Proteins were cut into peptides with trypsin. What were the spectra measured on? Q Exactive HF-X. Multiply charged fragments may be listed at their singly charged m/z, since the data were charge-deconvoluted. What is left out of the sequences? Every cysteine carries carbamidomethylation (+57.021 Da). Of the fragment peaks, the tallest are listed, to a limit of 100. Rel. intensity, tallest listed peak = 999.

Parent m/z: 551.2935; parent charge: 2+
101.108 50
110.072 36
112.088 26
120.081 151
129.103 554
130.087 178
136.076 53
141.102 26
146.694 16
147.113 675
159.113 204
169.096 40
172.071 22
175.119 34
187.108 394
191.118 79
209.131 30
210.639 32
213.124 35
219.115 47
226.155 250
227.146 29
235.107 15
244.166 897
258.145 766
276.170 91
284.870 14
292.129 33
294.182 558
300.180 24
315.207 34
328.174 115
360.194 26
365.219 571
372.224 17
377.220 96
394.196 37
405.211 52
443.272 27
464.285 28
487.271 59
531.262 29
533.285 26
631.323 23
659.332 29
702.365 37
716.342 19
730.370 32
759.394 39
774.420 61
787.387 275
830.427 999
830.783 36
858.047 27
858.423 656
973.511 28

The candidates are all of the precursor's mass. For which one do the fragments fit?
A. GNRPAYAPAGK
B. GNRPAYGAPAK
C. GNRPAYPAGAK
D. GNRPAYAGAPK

D

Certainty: almost certain, 99%
Explained peaks: 101.108 imm K, 112.088 imm R-NH3, 129.103 y1-H2O, 130.087 y1-NH3, 136.076 imm Y, 147.113 y1, 172.071 b2, 226.155 y2-H2O, 244.166 y2, 292.129 int(YAG), 300.180 a3, 315.207 y3, 328.174 b3, 372.224 y4, 394.196 b8 2+, 531.262 int(PAYAGA), 659.332 b6, 730.370 b7, 759.394 a8, 774.420 y8, 787.387 b8, 830.427 a9, 858.423 b9